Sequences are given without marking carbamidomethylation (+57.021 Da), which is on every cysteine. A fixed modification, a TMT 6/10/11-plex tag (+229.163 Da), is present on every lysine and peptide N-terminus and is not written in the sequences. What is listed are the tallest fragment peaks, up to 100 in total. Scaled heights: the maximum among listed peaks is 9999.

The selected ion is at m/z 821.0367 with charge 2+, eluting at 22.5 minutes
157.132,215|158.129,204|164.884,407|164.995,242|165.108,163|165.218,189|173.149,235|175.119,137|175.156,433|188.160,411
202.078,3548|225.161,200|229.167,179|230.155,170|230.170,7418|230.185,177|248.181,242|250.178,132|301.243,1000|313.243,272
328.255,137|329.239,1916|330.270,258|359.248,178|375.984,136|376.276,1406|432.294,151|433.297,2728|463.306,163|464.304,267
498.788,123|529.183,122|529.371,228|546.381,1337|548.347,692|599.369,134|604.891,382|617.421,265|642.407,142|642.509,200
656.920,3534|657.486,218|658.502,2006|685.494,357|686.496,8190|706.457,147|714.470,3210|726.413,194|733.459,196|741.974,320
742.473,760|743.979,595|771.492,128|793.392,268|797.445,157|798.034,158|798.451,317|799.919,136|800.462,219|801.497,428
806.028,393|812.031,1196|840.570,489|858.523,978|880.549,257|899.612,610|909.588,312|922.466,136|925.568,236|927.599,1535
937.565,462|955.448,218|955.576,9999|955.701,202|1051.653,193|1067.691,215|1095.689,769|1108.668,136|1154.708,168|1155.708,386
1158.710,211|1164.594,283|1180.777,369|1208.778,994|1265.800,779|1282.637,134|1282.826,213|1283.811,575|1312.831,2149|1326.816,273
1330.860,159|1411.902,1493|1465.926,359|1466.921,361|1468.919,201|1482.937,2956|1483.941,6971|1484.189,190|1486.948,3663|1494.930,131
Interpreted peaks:
ion	m/z
y(1) +K	376.276
y(2) +G	433.297
y(3) +L	546.381
y(4) +A	617.421
y(5) +P	714.470
y(6) +S	801.497
y(7) +G	858.523
y(8) +P	955.576
y(9) +K	1312.831
y(9)^2	656.920
b(1) +V	329.239
b(2) +K	686.496
b(4) +PG	840.570
b(5) +S	927.599
b(5)^2	464.304
b(7) +PA	1095.689
b(7)^2	548.347
b(8) +L	1208.778
b(8)^2	604.891
b(9) +G	1265.800
y(1)-NH3	359.248
y(8)-H2O	937.565
b(5)-H2O	909.588
a(1)	301.243
a(2)	658.502
a(5)	899.612
a(7)	1067.691
a(8)	1180.777
parent-H2O^2	812.031
int. KPGS	599.369
intact tag	230.170
Likeliest peptide: VKPGSPALGK [99%]
PTMs: only the fixed ones | Bonds covered: 9 of 9 | Protein: Right-handed parallel beta-helix repeat-containing protein (EU348_01505, A0A411DHS1) | Protein positions: 432-441 | Neutral mass: 1640.059 Da | Residues the ladder does not order: none

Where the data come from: Species of origin: Chryseobacterium sp. P567. Experimental condition: strain: WX1; material: cells; time: 24 h; medium: doxycycline degradation medium. The protease here was trypsin. Peptides were fragmented with HCD and the spectra were recorded on Orbitrap Exploris 480.